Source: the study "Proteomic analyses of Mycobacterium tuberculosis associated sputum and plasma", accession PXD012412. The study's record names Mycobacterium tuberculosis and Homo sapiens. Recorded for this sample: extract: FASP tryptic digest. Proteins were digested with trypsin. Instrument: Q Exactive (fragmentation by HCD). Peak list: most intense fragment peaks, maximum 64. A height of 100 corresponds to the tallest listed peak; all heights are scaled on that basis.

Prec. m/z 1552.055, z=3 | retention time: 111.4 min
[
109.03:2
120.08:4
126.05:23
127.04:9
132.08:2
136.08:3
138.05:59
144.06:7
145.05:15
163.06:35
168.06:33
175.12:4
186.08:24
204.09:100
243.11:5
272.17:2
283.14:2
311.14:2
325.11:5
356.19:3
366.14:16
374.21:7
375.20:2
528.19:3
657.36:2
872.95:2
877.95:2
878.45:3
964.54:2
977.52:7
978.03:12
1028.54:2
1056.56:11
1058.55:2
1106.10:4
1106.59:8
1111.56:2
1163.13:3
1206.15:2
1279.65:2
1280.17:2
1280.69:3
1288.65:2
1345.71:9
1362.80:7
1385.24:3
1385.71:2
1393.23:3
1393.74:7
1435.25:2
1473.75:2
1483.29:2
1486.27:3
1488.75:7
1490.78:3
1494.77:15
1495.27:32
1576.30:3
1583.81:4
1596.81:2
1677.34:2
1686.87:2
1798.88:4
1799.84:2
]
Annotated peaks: -
Top hit: no reliable match